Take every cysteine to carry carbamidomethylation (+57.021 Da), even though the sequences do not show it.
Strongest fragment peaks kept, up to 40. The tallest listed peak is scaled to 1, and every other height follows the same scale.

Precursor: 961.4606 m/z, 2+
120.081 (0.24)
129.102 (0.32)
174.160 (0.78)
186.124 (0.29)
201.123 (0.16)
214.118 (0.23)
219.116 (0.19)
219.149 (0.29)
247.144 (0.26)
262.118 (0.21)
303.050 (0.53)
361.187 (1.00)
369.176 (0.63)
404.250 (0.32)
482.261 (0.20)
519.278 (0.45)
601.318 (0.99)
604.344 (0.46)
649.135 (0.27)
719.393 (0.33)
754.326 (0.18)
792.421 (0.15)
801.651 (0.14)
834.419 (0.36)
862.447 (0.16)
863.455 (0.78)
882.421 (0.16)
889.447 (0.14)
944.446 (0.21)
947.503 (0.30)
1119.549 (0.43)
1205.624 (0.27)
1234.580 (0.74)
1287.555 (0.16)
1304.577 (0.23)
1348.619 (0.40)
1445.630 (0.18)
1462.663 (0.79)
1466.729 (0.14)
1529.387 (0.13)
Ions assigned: b3 = 361.187; y14 = 1462.663; y12 = 1234.580; y5 = 519.278; y11 = 1119.549; y13 = 1348.619; y8 = 834.419; y7 = 719.393; y4 = 404.250; y1-H2O = 129.102; y9 = 947.503; NV-CO internal = 186.124; a2 = 219.149; b2 = 247.144; immonium F = 120.081; NV internal = 214.118; FN internal = 262.118; y14-NH3 = 1445.630; SI internal = 201.123
Possible sequences: {"VFNVNNN[Deamidated]GDIDSIDSGLK": "very strong"}
Theoretical neutral mass: 1920.9065 Da; Cleavages seen: 11 of 17; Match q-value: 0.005; Protein: Receptor L-domain domain-containing protein (ECM33, G8B8N3); Measured neutral mass: 1920.907 Da; Order taken from the database: V1-F2, G8-D9, S12-I13, S15-K18

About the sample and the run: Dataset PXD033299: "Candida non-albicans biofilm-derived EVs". The sample under study is from Lodderomyces parapsilosis CDC317. Conditions of this sample: strain: CDC 317 (ATCC MYA-4646); material: biofilm-derived extracellular vesicles; medium: RPMI 1640; time: 48 h biofilm; setting: biofilm in roller bottles, 37 °C. For digestion, trypsin was used. Instrument used: Q Exactive.